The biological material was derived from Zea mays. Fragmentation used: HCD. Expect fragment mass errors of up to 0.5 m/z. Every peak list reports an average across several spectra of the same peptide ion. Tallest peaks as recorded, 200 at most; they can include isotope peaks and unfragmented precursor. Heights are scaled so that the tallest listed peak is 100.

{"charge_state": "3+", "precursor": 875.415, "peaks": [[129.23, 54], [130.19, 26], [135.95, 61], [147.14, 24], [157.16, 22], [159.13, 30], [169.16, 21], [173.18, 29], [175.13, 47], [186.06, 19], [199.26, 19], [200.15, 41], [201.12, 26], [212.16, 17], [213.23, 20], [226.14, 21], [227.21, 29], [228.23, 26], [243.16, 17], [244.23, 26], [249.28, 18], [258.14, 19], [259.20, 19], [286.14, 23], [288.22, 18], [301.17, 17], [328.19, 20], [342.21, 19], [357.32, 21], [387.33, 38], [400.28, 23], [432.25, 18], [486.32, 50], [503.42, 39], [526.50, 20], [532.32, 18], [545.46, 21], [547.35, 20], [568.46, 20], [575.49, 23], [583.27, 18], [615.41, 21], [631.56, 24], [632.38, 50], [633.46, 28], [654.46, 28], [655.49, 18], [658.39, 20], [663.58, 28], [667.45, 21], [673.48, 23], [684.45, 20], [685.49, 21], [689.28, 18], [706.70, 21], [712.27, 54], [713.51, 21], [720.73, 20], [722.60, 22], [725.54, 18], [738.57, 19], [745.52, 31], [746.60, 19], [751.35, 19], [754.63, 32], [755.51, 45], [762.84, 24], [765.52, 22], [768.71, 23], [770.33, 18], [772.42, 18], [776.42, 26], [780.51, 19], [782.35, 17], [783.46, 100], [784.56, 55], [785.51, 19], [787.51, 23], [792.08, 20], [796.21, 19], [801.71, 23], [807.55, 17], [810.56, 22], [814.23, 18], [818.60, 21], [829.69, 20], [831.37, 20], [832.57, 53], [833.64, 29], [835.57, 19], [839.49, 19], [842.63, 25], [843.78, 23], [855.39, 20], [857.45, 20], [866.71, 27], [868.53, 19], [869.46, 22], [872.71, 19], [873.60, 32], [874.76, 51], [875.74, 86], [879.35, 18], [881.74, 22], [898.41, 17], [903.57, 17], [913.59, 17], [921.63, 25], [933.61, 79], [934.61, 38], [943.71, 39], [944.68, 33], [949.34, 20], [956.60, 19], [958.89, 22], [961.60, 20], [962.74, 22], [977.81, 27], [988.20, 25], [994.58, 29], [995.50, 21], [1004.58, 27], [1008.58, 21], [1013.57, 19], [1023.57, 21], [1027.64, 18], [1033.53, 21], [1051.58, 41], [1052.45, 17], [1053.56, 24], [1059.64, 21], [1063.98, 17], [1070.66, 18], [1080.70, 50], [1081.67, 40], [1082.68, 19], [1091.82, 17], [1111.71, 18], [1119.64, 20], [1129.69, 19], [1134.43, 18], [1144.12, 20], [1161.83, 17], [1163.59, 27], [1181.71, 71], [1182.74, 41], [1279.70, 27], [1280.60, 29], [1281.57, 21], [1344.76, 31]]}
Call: RDDVPEAPN(+0.98)GPMYTFTSIESQIR
Estimated confidence: almost certain, 99%
Formula: C113H174N30O40S
Calculated mass: 2623.2224 Da
Matched intensity: 31%
Ion assignments: {"129.23": "a(1)", "157.16": "y(1)-H2O", "175.13": "y(1)", "288.22": "y(2)", "387.33": "b(3)", "486.32": "b(4)", "503.42": "y(4)", "575.49": "b(11) 2+", "583.27": "b(5)", "615.41": "y(5)-NH3", "632.38": "y(5)", "633.46": "y(5) M+1", "712.27": "b(6)", "722.60": "b(13) 2+", "738.57": "y(12) 2+", "745.52": "y(6)", "746.60": "y(6) M+1", "783.46": "b(7)", "784.56": "b(7) M+1", "832.57": "y(7)", "833.64": "y(7) M+1", "921.63": "y(16) 2+", "933.61": "y(8)", "934.61": "y(8) M+1", "1080.70": "y(9)", "1081.67": "y(9) M+1", "1119.64": "y(20) 2+", "1181.71": "y(10)", "1182.74": "y(10) M+1", "1280.60": "b(12)", "1281.57": "b(12) M+1", "1344.76": "y(11)"}